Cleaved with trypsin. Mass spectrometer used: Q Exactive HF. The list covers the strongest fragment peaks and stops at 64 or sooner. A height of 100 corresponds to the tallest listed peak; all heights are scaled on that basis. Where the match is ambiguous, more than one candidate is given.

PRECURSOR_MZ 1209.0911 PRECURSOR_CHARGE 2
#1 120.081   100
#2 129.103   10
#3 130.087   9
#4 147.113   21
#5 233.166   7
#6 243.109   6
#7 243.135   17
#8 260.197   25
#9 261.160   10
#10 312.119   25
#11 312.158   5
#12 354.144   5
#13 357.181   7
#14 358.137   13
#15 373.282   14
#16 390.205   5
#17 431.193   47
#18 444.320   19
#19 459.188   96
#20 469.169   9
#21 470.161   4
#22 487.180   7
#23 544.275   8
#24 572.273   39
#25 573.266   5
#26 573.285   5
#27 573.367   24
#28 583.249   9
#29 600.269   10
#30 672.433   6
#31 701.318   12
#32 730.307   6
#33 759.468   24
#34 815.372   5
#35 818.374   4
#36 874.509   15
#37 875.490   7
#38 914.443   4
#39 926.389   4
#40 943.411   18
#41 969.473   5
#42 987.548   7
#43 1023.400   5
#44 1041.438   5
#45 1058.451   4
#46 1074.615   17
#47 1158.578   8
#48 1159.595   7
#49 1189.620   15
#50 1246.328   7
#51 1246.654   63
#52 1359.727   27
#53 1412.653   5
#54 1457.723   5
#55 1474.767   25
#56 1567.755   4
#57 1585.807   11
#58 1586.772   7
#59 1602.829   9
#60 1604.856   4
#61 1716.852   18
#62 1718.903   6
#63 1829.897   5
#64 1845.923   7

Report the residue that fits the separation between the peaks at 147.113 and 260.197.
The interval measures 113.084 and matches leucine or isoleucine (L/I), residue mass 113.084.

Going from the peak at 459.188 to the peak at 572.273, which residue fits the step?
It works out to 113.085, which fits leucine or isoleucine (L/I) (residue mass 113.084).

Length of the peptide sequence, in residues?
Peptide length = 22 residues.

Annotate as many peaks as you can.
147.113 y1 +K, 260.197 y2 +I, 373.282 y3 +L, 444.320 y4 +A, 573.367 y5 +E, 672.433 y6 +V, 759.468 y7 +S, 1074.615 y10 +SLD, 1189.620 y11 +D, 1246.654 y12 +G, 1359.727 y13 +L, 1474.767 y14 +D, 1602.829 y15 +Q, 1716.852 y16 +N, 1845.923 y17 +E, 312.119 b3 +(-17.03)-QEA, 459.188 b4 +F, 572.273 b5 +L, 701.318 b6 +E, 815.372 b7 +N, 943.411 b8 +Q, 1058.451 b9 +D, 129.103 y1-H2O, 130.087 y1-NH3, 1457.723 y14-NH3, 1585.807 y15-NH3, 914.443 y17-H2O(2+), 926.389 b8-NH3, 431.193 a4, 544.275 a5, 233.166 int FL-CO, 243.109 int NQ, 243.135 int LE, 261.160 int FL, 358.137 int NQD, 390.205 int FLE, 487.180 int ENQD, 120.081 F immonium

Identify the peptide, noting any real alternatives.
(-17.03)-QEAFLENQDLGDSLDSVEALIK, probability 0.99

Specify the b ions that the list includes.
b3, b4, b5, b6, b7, b8 and b9.

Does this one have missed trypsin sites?
Zero.

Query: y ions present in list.
y1, y2, y3, y4, y5, y6, y7, y10, y11, y12, y13, y14, y15, y16 and y17.